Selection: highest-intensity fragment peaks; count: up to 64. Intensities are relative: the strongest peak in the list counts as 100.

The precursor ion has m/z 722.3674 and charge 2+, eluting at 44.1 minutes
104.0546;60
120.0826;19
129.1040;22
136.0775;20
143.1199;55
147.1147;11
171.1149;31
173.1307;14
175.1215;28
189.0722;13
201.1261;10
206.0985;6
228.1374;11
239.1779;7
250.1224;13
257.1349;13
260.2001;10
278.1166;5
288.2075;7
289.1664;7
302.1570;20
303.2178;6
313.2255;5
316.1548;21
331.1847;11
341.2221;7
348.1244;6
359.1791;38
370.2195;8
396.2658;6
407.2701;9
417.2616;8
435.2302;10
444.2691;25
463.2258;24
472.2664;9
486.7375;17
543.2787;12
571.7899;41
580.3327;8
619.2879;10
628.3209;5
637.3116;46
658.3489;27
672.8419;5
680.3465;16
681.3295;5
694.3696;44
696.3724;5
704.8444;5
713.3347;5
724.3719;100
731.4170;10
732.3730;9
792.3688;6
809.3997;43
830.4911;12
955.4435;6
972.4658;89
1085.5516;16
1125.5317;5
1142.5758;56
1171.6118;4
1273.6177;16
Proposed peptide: GLMGLYDNYNKR - 99%
Formula: C63H98N18O19S
Calculated mass: 1442.6976 Da
Error: +15.7 ppm
Matched intensity: 62%
Bond coverage: 10 of 11
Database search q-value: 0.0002
Measured neutral mass: 1442.720 Da
Labelled peaks: imm. M (104.0546), imm. Y (136.0775), a2 (143.1199), b2 (171.1149), y1 (175.1215), MG internal (189.0722), NY-CO internal (250.1224), NY internal (278.1166), b3 (302.1570), y2 (303.2178), a4 (331.1847), b4 (359.1791), y3 (417.2616), a5 (444.2691), b5 (472.2664), y7 2+ (486.7375), y8 2+ (543.2787), y9 2+ (571.7899), y4 (580.3327), y10 2+ (637.3116), y5 (694.3696), y6-NH3 (792.3688), y6 (809.3997), y7-NH3 (955.4435), y7 (972.4658), y8 (1085.5516), y9 (1142.5758), y10 (1273.6177)

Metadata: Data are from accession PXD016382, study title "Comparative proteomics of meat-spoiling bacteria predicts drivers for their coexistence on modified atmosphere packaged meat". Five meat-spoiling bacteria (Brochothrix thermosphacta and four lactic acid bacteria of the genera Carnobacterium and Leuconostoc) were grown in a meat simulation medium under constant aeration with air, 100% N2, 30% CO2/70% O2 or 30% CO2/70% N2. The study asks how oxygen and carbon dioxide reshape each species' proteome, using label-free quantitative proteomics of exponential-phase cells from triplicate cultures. Experimental condition: material: bacterial cells; medium: meat simulation medium; time: exponential growth phase. The digestion used trypsin. Instrument: Q Exactive HF-X (fragmentation by HCD).